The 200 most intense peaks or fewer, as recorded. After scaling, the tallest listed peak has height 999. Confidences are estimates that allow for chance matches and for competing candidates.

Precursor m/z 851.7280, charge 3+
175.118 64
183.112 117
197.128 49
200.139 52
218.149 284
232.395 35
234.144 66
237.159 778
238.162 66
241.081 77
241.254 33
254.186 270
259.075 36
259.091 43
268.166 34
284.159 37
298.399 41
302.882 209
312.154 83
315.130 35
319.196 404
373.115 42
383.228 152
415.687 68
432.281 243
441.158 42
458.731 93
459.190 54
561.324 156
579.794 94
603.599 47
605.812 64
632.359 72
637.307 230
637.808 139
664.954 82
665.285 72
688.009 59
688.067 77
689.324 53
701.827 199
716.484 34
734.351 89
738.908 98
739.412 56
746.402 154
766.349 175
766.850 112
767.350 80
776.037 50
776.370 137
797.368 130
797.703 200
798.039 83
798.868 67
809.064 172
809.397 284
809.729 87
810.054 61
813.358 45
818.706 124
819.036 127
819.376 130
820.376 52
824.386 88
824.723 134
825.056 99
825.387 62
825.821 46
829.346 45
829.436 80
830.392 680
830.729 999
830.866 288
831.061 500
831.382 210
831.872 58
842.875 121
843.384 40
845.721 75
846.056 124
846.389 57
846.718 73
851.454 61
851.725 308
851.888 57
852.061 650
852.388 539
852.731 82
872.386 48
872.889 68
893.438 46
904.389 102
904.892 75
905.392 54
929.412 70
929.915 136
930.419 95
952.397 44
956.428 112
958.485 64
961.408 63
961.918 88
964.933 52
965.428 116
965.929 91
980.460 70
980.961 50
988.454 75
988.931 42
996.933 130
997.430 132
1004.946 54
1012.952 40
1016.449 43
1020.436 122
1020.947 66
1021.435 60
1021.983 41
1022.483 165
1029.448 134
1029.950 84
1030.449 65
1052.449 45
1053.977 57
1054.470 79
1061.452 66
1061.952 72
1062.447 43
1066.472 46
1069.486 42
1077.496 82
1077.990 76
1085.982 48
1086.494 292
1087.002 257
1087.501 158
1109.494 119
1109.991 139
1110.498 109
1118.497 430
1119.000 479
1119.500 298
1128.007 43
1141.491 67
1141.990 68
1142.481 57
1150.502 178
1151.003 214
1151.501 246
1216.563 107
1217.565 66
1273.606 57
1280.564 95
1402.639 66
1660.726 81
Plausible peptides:
1. [Acetyl]-VKEMTERLEDEEEM[Oxidation]NAELTAK - 0.55
Measured neutral mass: 2552.162 Da
Assigned peaks:
- 200.139: y2-H2O
- 218.149: y2
- 315.130: int. NAE
- 319.196: y3
- 432.281: y4
- 458.731: b7++
- 561.324: y5
- 579.794: b9++
- 632.359: y6
- 637.307: b10++
- 637.808: b10++ M+1
- 701.827: b11++
- 746.402: y7
- 766.349: b12++
- 766.850: b12++ M+1
- 767.350: b12++ M+2
- 829.436: y8-CH4SO
- 830.392: p-CH4SO+++
- 830.729: p-CH4SO+++ M+1
- 830.866: b13++
- 831.061: p-CH4SO+++ M+2
- 845.721: p-H2O+++
- 846.056: p-H2O+++ M+1
- 846.389: p-H2O+++ M+2
- 846.718: p-H2O+++ M+3
- 851.725: p+++
- 852.061: p+++ M+1
- 893.438: y8
- 904.389: b14++
- 904.892: b14++ M+1
- 905.392: b14++ M+2
- 952.397: b15-H2O++
- 958.485: y9-CH4SO
- 961.408: b15++
- 996.933: b16++
- 997.430: b16++ M+1
- 1022.483: y9
- 1052.449: b17-H2O++
- 1061.452: b17++
- 1061.952: b17++ M+1
- 1062.447: b17++ M+2
- 1216.563: y11-CH4SO
- 1217.565: y11-CH4SO M+1
- 1273.606: b10
- 1280.564: y11
- 1402.639: b11
- 1660.726: b13

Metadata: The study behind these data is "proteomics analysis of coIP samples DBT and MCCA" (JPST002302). Species of origin: Mus musculus. Co-immunoprecipitation proteomics from mouse hearts to examine interaction partners of BCKDH complex component DBT and of MCCA in wild type versus mitolnc-deficient mice. Specific antibody pull-downs are compared with IgG control pull-downs, with three biological replicates per group, each analysed as several runs. Sample details: genotype: wild type; treatment: anti-MCCA antibody pull-down. Protein digestion was performed with trypsin. The mass spectrometer used was Q Exactive, with HCD as the fragmentation method.